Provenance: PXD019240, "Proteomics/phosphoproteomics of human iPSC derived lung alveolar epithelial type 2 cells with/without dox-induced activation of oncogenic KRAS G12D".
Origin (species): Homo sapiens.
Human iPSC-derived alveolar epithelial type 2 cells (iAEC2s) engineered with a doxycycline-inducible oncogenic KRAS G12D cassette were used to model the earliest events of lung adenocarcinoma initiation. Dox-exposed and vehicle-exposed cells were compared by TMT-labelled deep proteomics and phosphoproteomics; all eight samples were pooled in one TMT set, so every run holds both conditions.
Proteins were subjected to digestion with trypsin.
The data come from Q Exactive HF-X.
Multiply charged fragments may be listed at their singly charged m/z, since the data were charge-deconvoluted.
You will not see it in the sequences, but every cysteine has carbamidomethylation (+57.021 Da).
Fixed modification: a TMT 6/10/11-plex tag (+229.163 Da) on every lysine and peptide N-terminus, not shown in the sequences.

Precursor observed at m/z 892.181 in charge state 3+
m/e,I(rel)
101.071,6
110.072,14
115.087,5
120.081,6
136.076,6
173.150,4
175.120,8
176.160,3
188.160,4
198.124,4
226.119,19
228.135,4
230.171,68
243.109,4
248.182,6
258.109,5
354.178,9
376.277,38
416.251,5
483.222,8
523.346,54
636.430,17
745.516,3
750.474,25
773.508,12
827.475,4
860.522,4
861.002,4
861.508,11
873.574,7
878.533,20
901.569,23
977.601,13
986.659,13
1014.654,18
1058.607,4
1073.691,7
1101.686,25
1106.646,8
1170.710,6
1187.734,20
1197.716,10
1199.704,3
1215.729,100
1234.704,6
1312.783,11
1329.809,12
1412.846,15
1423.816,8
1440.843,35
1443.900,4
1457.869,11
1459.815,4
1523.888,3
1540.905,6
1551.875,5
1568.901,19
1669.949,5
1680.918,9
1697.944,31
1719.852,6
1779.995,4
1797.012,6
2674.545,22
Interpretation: WKQLSNPQQEVQNIFK, probability 99%
Mods: only the fixed ones; Monoisotopic mass: 2673.5211 Da; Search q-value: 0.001; Species: Homo sapiens; Neutral mass: 2673.521 Da; Residues the ladder does not order: none
Assigned peaks: 376.277 y1; 523.346 y2; 636.430 y3; 750.474 y4; 878.533 y5; 977.601 y6; 1106.646 y7; 1234.704 y8; 1459.815 y10; 416.251 b1; 773.508 b2; 901.569 b3; 1014.654 b4; 1101.686 b5; 1215.729 b6; 1312.783 b7; 1440.843 b8; 1568.901 b9; 1697.944 b10; 1797.012 b11; 861.508 y5-NH3; 1197.716 b6-H2O; 1423.816 b8-NH3; 1551.875 b9-NH3; 1680.918 b10-NH3; 1779.995 b11-NH3; 745.516 a2; 873.574 a3; 986.659 a4; 1073.691 a5; 1187.734 a6; 1412.846 a8; 1540.905 a9; 1669.949 a10; 2674.545 p; 198.124 internal PQ-CO; 226.119 internal PQ; 228.135 internal VQ; 243.109 internal QN; 258.109 internal QE; 354.178 internal PQQ; 483.222 internal PQQE; 101.071 Imm-Q; 120.081 Imm-F; 230.171 intact tag